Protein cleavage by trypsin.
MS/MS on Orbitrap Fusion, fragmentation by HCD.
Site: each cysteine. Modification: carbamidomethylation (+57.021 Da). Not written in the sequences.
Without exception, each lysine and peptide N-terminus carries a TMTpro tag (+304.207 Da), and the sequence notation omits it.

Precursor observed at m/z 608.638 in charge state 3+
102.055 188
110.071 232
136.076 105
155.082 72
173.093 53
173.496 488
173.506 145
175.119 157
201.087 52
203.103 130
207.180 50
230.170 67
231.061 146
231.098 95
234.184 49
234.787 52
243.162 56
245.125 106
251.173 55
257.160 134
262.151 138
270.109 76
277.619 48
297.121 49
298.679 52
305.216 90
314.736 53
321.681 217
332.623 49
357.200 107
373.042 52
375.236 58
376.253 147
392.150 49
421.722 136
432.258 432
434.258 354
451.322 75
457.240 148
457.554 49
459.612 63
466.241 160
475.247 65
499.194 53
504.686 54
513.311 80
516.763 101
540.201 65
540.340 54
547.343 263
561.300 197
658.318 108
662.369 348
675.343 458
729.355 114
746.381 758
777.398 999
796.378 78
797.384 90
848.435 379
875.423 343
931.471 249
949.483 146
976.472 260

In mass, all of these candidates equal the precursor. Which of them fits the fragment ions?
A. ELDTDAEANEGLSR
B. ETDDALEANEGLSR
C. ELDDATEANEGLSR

C (ELDDATEANEGLSR). Compare the matched b and y ions: 12 for A, 10 for B and 15 for C.

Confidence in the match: 99%
Labelled peaks: imm(E) at 102.055 | int(AT-H2O) at 155.082 | int(AT) at 173.093 | y1 at 175.119 | int(EA) at 201.087 | int(TE-CO) at 203.103 | int(DD) at 231.061 | int(TE) at 231.098 | y2-NH3 at 245.125 | y2 at 262.151 | whole tag at 305.216 | y3 at 375.236 | y4 at 432.258 | b1 at 434.258 | b2 at 547.343 | y5 at 561.300 | y6-NH3 at 658.318 | b3 at 662.369 | y6 at 675.343 | y7-NH3 at 729.355 | y7 at 746.381 | b4 at 777.398 | b5 at 848.435 | y8 at 875.423 | b6-H2O at 931.471 | b6 at 949.483 | y9 at 976.472